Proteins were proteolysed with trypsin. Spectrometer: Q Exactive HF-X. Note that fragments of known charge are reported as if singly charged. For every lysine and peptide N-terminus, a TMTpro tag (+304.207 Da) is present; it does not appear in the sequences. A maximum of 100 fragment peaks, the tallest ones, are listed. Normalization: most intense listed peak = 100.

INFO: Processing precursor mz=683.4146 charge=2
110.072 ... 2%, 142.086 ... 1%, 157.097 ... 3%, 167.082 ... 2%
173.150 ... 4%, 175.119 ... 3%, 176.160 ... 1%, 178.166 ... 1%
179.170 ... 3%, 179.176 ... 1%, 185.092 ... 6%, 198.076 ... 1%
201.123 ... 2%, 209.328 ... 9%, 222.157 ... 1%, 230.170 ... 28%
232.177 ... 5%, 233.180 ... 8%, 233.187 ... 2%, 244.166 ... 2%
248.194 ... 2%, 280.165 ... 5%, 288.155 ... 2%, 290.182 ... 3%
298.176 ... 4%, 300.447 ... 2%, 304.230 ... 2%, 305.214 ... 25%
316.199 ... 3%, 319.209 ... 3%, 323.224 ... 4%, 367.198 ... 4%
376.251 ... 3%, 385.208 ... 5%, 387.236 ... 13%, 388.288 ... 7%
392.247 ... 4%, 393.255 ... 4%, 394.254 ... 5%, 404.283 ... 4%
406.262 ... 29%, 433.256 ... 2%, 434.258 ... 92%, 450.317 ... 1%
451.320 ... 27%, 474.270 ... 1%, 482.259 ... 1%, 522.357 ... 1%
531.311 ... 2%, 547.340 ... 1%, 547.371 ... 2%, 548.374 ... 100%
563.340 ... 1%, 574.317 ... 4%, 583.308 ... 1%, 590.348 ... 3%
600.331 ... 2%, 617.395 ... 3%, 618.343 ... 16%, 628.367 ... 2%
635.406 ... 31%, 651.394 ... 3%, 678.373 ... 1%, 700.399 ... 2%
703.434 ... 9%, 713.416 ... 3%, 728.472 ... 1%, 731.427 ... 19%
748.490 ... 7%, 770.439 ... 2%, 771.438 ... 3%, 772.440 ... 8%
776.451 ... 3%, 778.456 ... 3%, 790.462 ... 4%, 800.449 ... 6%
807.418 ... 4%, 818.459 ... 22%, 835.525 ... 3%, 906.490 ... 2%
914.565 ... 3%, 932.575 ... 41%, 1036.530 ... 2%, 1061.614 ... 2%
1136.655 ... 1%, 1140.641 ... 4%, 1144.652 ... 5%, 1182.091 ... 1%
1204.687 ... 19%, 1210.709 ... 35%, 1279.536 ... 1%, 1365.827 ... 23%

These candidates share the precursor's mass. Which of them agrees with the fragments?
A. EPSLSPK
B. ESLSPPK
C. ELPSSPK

It's A: EPSLSPK.

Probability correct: 0.99
Ions assigned: 157.097 is internal PS-CO, 167.082 is internal PS-H2O, 185.092 is internal PS, 201.123 is internal SL, 280.165 is internal PSL-H2O, 288.155 is internal SLS, 298.176 is internal PSL, 305.214 is intact tag, 385.208 is internal PSLS, 406.262 is a1, 434.258 is b1, 451.320 is y1, 482.259 is internal PSLSP, 531.311 is b2, 548.374 is y2, 590.348 is a3, 600.331 is b3-H2O, 617.395 is y3-H2O, 618.343 is b3, 635.406 is y3, 703.434 is a4, 713.416 is b4-H2O, 731.427 is b4, 748.490 is y4, 790.462 is a5, 800.449 is b5-H2O, 818.459 is b5, 835.525 is y5, 914.565 is y6-H2O, 932.575 is y6, 1365.827 is parent